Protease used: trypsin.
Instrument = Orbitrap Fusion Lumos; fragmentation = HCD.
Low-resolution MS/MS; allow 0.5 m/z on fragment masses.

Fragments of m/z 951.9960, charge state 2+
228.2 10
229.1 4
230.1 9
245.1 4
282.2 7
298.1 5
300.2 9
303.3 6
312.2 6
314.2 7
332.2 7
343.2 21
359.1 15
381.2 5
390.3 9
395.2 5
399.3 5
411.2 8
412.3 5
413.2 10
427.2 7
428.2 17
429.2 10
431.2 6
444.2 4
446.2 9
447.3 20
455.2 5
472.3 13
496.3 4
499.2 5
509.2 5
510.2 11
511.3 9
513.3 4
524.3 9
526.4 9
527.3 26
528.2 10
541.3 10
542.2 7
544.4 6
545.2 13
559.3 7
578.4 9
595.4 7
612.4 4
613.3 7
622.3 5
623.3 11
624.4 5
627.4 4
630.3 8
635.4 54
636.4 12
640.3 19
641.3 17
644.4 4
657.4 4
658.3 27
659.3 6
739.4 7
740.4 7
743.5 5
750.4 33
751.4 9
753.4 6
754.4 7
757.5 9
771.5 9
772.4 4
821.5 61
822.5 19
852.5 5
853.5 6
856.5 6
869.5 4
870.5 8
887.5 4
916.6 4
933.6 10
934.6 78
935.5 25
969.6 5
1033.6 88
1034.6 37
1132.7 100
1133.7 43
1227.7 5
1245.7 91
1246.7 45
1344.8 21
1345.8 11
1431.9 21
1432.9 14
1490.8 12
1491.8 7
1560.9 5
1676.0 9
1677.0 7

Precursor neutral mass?
(m/z − 1.00728) × 2 = 1901.977 Da.

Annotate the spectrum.
y3 +GVK 303.3, y4 +S 390.3, y5 +G 447.3, y6 +M 578.4, y7 +G 635.4, y8 +D 750.4, y9 +A 821.5, y9^2+ 411.2, y10 +L 934.6, y11 +V 1033.6, y12 +V 1132.7, y13 +I 1245.7, y13^2+ 623.3, y14 +V 1344.8, y15 +S 1431.9, y16 +E 1560.9, y17 +D 1676.0, b2 +IN 228.2, b3 +D 343.2, b4 +E 472.3, b5 +S 559.3, b6 +V 658.3, b7 +I 771.5, b8 +V 870.5, b9 +V 969.6, y10-H2O 916.6, y13-H2O 1227.7, b4-NH3 455.2, b5-H2O 541.3, b6-H2O 640.3, b7-H2O 753.4, b7-NH3 754.4, b8-H2O 852.5, b8-NH3 853.5, a4 444.2, a6 630.3, a7 743.5, y7 M+1 636.4, b6 M+1 659.3, y8 M+1 751.4, b7 M+1 772.4, y9 M+1 822.5, y10 M+1 935.5, y11 M+1 1034.6, y12 M+1 1133.7, y13 M+1 1246.7, y14 M+1 1345.8, y15 M+1 1432.9, y17 M+1 1677.0

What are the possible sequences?
INDESVIVVLADGMGSGVK
Confidence in the match: confident, 99%